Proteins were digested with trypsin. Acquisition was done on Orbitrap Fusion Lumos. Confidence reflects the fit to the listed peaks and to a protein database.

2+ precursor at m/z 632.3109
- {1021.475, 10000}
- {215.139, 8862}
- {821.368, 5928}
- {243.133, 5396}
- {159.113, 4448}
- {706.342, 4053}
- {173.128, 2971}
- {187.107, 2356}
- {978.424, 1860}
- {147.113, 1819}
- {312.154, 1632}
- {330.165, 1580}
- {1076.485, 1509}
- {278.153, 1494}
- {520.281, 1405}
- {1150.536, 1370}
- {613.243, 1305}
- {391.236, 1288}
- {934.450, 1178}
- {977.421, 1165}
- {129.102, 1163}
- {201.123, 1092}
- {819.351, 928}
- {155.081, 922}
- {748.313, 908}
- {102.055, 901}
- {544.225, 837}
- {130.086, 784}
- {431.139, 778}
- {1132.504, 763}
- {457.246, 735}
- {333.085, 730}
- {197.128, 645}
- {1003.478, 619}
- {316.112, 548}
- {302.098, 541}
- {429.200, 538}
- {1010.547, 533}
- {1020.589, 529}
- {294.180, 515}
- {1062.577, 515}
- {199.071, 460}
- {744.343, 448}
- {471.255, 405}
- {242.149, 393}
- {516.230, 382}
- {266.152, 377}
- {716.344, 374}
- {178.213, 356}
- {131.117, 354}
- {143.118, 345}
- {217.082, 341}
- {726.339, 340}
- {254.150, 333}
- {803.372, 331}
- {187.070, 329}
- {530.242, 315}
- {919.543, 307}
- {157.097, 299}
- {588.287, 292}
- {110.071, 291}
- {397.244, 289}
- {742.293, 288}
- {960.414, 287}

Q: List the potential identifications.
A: LESLDGEELMK, 0.99

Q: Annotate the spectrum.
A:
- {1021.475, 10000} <y9>
- {215.139, 8862} <a2>
- {821.368, 5928} <y7>
- {243.133, 5396} <b2>
- {159.113, 4448} <?>
- {706.342, 4053} <y6>
- {173.128, 2971} <int(SL-CO)>
- {187.107, 2356} <?>
- {978.424, 1860} <?>
- {147.113, 1819} <y1>
- {312.154, 1632} <b3-H2O>
- {330.165, 1580} <b3>
- {1076.485, 1509} <?>
- {278.153, 1494} <y2>
- {520.281, 1405} <y4>
- {1150.536, 1370} <y10>
- {613.243, 1305} <?>
- {391.236, 1288} <y3>
- {934.450, 1178} <y8>
- {977.421, 1165} <?>
- {129.102, 1163} <y1-H2O>
- {201.123, 1092} <int(SL)>
- {819.351, 928} <?>
- {155.081, 922} <?>
- {748.313, 908} <?>
- {102.055, 901} <immonium E>
- {544.225, 837} <?>
- {130.086, 784} <y1-NH3>
- {431.139, 778} <int(DGEE)>
- {1132.504, 763} <y10-H2O>
- {457.246, 735} <?>
- {333.085, 730} <?>
- {197.128, 645} <?>
- {1003.478, 619} <y9-H2O>
- {316.112, 548} <int(GEE)>
- {302.098, 541} <int(DGE)>
- {429.200, 538} <int(GEEL)>
- {1010.547, 533} <?>
- {1020.589, 529} <?>
- {294.180, 515} <?>
- {1062.577, 515} <?>
- {199.071, 460} <int(ES-H2O)>
- {744.343, 448} <b7>
- {471.255, 405} <?>
- {242.149, 393} <?>
- {516.230, 382} <?>
- {266.152, 377} <?>
- {716.344, 374} <a7>
- {178.213, 356} <?>
- {131.117, 354} <?>
- {143.118, 345} <?>
- {217.082, 341} <int(ES)>
- {726.339, 340} <b7-H2O>
- {254.150, 333} <?>
- {803.372, 331} <?>
- {187.070, 329} <int(GE)>
- {530.242, 315} <?>
- {919.543, 307} <?>
- {157.097, 299} <?>
- {588.287, 292} <?>
- {110.071, 291} <?>
- {397.244, 289} <?>
- {742.293, 288} <?>
- {960.414, 287} <?>